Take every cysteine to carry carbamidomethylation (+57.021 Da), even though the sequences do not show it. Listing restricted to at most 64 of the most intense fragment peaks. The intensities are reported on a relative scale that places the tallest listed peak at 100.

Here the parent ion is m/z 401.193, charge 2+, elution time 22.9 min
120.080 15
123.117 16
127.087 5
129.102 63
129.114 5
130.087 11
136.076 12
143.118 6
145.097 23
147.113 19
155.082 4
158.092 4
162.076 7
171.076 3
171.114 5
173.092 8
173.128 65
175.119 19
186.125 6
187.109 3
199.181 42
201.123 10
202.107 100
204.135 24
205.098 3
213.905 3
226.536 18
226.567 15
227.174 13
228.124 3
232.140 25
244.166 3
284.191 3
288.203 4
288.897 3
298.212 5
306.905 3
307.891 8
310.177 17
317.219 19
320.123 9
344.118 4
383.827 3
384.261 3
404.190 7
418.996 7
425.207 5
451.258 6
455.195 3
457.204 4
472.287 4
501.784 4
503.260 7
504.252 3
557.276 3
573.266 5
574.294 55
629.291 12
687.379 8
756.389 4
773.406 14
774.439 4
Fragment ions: 147.113 = y1 +K, 310.177 = y2 +Y, 425.207 = y3 +D, 629.291 = y5 +GF, 173.092 = b2 +AT, 129.102 = y1-H2O, 130.087 = y1-NH3, 155.082 = b2-H2O, 145.097 = a2, 120.080 = imm. F, 136.076 = imm. Y
Proposed peptide: ATGFDYK, 90%
PTMs: none; Chemical formula: C37H52N8O12; Calculated monoisotopic mass: 800.3705 Da; Share of listed intensity explained: 24%; Bond coverage: 4 of 6; Source protein: NAD-dependent epimerase/dehydratase domain-containing protein (FOMPIDRAFT_1028703, S8EEI0); Observed mass: 800.371 Da; Residues whose order the peaks leave open: A1-T2, G3-F4

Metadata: The biological material was derived from Fomitopsis pinicola. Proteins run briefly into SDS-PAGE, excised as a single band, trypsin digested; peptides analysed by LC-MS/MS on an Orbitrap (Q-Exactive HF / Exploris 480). The sample was digested using trypsin. Measured on Orbitrap Exploris 480.